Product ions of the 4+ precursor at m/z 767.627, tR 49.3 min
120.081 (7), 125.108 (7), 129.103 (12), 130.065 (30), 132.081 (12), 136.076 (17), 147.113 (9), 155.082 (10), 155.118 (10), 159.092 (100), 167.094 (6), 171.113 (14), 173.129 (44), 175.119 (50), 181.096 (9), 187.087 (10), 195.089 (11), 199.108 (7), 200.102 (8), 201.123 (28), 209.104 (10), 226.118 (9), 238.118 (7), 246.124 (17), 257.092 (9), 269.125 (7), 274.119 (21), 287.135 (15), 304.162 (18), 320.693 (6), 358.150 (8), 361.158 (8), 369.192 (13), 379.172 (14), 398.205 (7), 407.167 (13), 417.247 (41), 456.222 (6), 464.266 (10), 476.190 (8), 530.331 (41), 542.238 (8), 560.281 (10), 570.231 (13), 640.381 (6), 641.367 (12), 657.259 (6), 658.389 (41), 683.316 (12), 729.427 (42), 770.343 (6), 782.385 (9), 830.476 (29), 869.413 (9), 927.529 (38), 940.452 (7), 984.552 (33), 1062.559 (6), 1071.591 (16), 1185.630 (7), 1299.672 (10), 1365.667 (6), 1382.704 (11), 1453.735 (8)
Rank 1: LSWSPDGHYLVSAHAM[Oxidation]NNSGPTAQIIER
Match probability: 0.90
PTMs: oxidation on M16
Formula: C133H203N39O43S
Calculated monoisotopic mass: 3066.4618 Da
Bonds covered: 13 of 27
Protein match: Protein HIRA (HIRA, P54198)
Organism: Homo sapiens
Marked peaks:
136.08: imm(Y)
155.08: int(GP)
159.09: imm(W)
167.09: int(GH-CO)
171.11: int(PT-CO)
173.13: a2
175.12: y1
181.10: int(PT-H2O)
195.09: int(GH)
199.11: int(PT)
200.10: int(AQ)
201.12: b2
209.10: int(AH)
246.12: int(SW-CO)
274.12: int(SW)
287.14: y2-NH3
304.16: y2
320.69: y5-H2O^2
358.15: int(GHY)
369.19: b3-H2O
398.21: int(PTAQ)
407.17: int(PDGH)
417.25: y3
456.22: b4-H2O
464.27: y8^2
530.33: y4
570.23: int(PDGHY)
640.38: y5-H2O
641.37: y5-NH3
658.39: y5
683.32: int(PDGHYL)
729.43: y6
830.48: y7
927.53: y8
984.55: y9
1071.59: y10
1185.63: y11
1299.67: y12
1382.70: y13-CH4SO
1453.74: y14-CH4SO

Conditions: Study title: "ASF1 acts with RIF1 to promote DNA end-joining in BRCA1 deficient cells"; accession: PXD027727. The material is from Homo sapiens. Protein digestion was performed with trypsin. MS2 spectra: HCD, acquired on Q Exactive HF.